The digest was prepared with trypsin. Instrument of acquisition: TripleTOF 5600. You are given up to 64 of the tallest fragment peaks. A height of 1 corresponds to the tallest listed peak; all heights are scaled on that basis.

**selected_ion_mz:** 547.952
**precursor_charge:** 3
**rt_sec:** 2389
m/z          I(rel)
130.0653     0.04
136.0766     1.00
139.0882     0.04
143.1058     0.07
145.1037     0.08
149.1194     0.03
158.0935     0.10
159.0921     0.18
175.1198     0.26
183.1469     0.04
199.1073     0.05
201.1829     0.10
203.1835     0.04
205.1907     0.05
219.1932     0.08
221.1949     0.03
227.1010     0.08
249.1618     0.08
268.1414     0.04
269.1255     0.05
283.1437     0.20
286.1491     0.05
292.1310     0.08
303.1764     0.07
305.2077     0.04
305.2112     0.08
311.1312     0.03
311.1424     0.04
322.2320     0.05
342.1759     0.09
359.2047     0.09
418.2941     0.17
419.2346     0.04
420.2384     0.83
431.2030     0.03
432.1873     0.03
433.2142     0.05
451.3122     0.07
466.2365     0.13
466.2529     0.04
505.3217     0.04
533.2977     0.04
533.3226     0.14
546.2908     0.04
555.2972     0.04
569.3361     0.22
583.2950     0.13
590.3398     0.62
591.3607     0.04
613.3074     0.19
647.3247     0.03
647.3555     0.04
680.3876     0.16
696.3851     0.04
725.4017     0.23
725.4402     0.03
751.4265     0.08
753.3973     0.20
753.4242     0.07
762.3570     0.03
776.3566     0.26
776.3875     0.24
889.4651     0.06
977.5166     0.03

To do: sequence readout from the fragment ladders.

With m/z 547.952 and charge 3+, the precursor has a neutral mass of 1640.834 Da.

y ions in order from the C-terminus, measured from water plus a proton (19.018):
y1 175.1198: +156.1020 = R
y2 303.1764: +128.0566 = Q
y3 466.2365: +163.0601 = Y
y4 613.3074: +147.0709 = F
y5 776.3875: +163.0801 = Y
y6 889.4651: +113.0776 = L/I
The gap from the last y ion to the whole peptide (MH+) is 752.38, which corresponds to an open gap

Stepping through the b ions from the N-terminus, beginning from a proton (1.007):
b1 420.2384: +419.2311 = D with the terminal +304.21
b2 533.3226: +113.0842 = L/I
b3 590.3398: +57.0172 = G
b4 753.3973: +163.0575 = Y

Peptide match [+304.2054]-DLGYIYFYQR; calc. mass 1640.851 Da. These steps cannot tell L from I.

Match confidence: 0.99
Labelled peaks: 175.1198: y1, 303.1764: y2, 466.2365: y3, 613.3074: y4, 776.3875: y5, 889.4651: y6, 420.2384: b1, 533.3226: b2, 590.3398: b3, 753.3973: b4, 158.0935: y1-17, 286.1491: y2-17, 505.3217: a2, 292.1310: internal YQ, 136.0766: imm(Y), 305.2112: whole tag